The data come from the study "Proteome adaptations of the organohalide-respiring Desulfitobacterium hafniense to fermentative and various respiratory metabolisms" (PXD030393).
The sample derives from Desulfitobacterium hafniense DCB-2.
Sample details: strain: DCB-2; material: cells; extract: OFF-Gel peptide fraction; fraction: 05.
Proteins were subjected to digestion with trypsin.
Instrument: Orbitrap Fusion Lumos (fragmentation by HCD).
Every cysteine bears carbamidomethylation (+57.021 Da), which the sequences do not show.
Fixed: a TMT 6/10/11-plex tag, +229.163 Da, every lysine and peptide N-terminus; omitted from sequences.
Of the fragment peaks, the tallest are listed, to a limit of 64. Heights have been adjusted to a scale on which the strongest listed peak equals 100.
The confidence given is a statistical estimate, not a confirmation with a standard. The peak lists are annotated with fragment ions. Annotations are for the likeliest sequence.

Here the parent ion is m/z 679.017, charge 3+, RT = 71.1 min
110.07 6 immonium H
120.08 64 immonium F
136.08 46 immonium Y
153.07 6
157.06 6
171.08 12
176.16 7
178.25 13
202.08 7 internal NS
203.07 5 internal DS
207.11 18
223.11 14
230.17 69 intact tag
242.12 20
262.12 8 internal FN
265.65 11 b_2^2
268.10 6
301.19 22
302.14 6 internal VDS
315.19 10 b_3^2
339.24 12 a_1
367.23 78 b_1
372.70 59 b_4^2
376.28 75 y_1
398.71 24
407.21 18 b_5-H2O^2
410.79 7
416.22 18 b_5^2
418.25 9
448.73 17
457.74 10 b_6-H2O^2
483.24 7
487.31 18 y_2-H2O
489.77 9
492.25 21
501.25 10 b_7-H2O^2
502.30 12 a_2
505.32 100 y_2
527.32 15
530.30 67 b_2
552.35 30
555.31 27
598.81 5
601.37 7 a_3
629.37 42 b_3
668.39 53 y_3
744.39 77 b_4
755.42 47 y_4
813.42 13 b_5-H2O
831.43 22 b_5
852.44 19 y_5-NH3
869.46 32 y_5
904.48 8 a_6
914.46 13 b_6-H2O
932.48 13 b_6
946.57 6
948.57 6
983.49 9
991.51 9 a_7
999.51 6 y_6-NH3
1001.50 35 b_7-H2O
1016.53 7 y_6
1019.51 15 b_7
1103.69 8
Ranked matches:
  HYVDSTSFNSYEK (confident, 99%)
PTMs: only the fixed ones; Matched intensity: 78%; Backbone bonds with an ion: 12 of 12